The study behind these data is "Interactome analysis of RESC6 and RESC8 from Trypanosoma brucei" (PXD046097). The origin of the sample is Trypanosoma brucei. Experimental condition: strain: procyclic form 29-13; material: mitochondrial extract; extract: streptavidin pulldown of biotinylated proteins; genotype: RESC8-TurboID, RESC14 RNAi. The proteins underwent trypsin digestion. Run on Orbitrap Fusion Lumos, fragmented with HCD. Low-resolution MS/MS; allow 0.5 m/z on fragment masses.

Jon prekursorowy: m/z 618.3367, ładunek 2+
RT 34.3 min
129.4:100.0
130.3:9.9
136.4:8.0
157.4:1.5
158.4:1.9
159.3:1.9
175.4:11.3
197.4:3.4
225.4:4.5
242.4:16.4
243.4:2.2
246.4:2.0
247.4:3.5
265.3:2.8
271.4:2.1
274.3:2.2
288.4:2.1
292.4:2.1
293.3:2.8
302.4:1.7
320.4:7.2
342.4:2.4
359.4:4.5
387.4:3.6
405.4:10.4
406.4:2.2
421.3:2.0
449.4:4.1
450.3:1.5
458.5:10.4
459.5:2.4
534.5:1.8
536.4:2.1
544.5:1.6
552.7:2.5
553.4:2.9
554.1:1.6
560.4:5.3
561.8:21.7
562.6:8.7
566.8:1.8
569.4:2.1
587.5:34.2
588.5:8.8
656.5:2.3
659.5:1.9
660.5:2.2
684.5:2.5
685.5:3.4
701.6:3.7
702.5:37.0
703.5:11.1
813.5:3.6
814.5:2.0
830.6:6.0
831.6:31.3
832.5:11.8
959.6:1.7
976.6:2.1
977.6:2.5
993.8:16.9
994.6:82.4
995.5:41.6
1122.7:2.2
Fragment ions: {"y1 +R": 175.4, "y5": 587.5, "y6 +D": 702.5, "y7 +E": 831.6, "b2 +KY": 292.4, "b3 +L": 405.4, "b4 +E": 534.5, "y5-H2O": 569.4, "y6-H2O": 684.5, "y6-NH3": 685.5, "y7-H2O": 813.5, "b2-H2O": 274.3, "b3-H2O": 387.4, "immonium Y": 136.4, "b3 isotope": 406.4, "y5 isotope": 588.5, "y6 isotope": 703.5, "y7 isotope": 832.5}
Peptide: KYLEDVLAER
Confidence: 90%
Also possible: KLYEDVLAER (prob. 10%)
Molecular formula: C55H90N14O18 | Calculated monoisotopic mass: 1234.6558 Da | Error: +2.5 ppm | Share of listed intensity explained: 31% | Cleavages seen: 5 of 9 | Protein: Leucine-rich repeat protein (LRRP) (Tb03.27C5.130, Q57ZN3) | Position in protein: 665-674